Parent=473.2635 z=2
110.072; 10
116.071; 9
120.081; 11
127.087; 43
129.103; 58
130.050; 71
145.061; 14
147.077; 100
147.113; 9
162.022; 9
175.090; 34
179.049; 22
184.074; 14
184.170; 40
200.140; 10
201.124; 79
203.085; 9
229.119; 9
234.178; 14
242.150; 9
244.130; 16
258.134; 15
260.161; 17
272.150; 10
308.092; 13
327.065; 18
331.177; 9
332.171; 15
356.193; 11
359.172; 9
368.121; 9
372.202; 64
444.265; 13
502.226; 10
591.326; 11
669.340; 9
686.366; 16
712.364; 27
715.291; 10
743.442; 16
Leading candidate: AMKLQNLQ (confidence 0.99)
PTMs: none; Molecular formula: C40H72N12O12S; Backbone bonds with an ion: 5 of 7; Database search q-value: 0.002; Protein match: Sterol carrier protein 2 (Scp2, P32020); Location: 532-539; Stretches of unproven order: A1-M2, Q5-N6
Fragment annotation:
y1-NH3: 130.050
y1: 147.077
a2: 175.090
b2: 203.085
y2-H2O: 242.150
y2: 260.161
b3: 331.177
y3-H2O: 356.193
b4: 444.265
b6-NH3: 669.340
b6: 686.366
y6: 743.442

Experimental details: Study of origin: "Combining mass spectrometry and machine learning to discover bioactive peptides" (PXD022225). Organism of origin: Mus musculus. The peptides were analyzed without enzymatic digestion. Ions fragmented via HCD.